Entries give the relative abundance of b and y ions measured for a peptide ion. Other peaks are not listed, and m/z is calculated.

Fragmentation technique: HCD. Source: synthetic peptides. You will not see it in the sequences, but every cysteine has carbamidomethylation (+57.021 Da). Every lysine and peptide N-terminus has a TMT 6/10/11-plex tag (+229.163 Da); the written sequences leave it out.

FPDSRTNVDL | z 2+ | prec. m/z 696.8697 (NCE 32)
(247.129, 3) <y2> | (346.197, 1) <y3> | (377.239, 51) <b1> | (416.729, 8) <b5++> | (467.253, 3) <b6++> | (508.754, 1) <y9++> | (524.275, 6) <b7++> | (573.809, 7) <b8++> |
(589.318, 79) <b3> | (631.322, 100) <b9++> | (676.350, 3) <b4> | (717.389, 1) <y6> | (804.421, 79) <y7> | (1016.501, 38) <y9>

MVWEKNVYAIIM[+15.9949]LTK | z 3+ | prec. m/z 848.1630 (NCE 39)
(361.211, 35) <b1> | (376.276, 45) <y1> | (460.279, 27) <b2> | (477.323, 39) <y2> | (566.833, 12) <b5++> | (590.407, 31) <y3> | (623.855, 60) <b6++> | (646.358, 7) <b3> |
(737.443, 7) <y4> | (754.920, 68) <b8++> | (775.401, 12) <b4> | (790.439, 100) <b9++> | (846.981, 45) <b10++> | (850.527, 6) <y5> | (903.523, 16) <b11++> | (963.611, 2) <y6> |
(977.041, 2) <b12++> | (1034.648, 2) <y7> | (1132.659, 2) <b5> | (1246.702, 3) <b6> | (1345.770, 3) <b7> | (1508.834, 2) <b8> | (1579.871, 2) <b9>

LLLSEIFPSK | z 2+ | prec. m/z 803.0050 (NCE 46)
(343.254, 100) <b1> | (376.276, 27) <y1> | (456.338, 67) <b2> | (463.308, 13) <y2> | (560.361, 62) <y3> | (569.422, 31) <b3> | (656.454, 27) <b4> | (707.429, 19) <y4> |
(785.497, 42) <b5> | (820.513, 2) <y5> | (898.581, 8) <b6> | (1036.588, 2) <y7> | (1045.650, 1) <b7>

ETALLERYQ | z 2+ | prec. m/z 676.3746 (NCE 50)
(147.076, 32) <y1> | (310.140, 15) <y2> | (359.213, 45) <b1> | (460.260, 59) <b2> | (466.241, 12) <y3> | (531.298, 100) <b3> | (595.283, 2) <y4> | (644.382, 53) <b4> |
(708.367, 2) <y5> | (757.466, 10) <b5> | (821.452, 2) <y6> | (886.508, 4) <b6> | (892.489, 2) <y7>

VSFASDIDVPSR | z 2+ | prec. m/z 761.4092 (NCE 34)
(175.119, 8) <y1> | (329.239, 20) <b1> | (359.204, 17) <y3> | (416.271, 8) <b2> | (458.272, 100) <y4> | (563.339, 6) <b3> | (573.299, 2) <y5> | (634.376, 8) <b4> |
(686.383, 20) <y6> | (721.408, 4) <b5> | (801.410, 1) <y7> | (836.435, 28) <b6> | (888.442, 3) <y8> | (949.519, 3) <b7> | (959.479, 4) <y9> | (1064.546, 48) <b8> |
(1106.548, 3) <y10> | (1163.615, 9) <b9> | (1193.580, 12) <y11> | (1347.699, 2) <b11>

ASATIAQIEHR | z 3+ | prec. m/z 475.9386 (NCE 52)
(156.593, 2) <y2++> | (175.119, 63) <y1> | (301.207, 41) <b1> | (312.178, 46) <y2> | (388.239, 97) <b2> | (459.276, 100) <b3> | (554.305, 9) <y4> | (560.324, 65) <b4> |
(673.408, 9) <b5> | (682.363, 3) <y5> | (744.445, 3) <b6> | (753.400, 5) <y6>

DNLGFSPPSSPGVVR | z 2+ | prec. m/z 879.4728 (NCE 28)
(175.119, 25) <y1> | (274.187, 4) <y2> | (345.197, 73) <b1> | (459.240, 22) <b2> | (527.330, 18) <y5> | (572.324, 36) <b3> | (614.362, 7) <y6> | (629.346, 19) <b4> |
(776.414, 44) <b5> | (798.447, 14) <y8> | (863.446, 100) <b6> | (895.500, 100) <y9> | (982.532, 44) <y10> | (1129.600, 9) <y11> | (1144.584, 7) <b9> | (1186.621, 39) <y12> |
(1231.616, 19) <b10> | (1299.706, 12) <y13> | (1413.749, 48) <y14> | (1484.758, 5) <b13> | (1583.827, 12) <b14>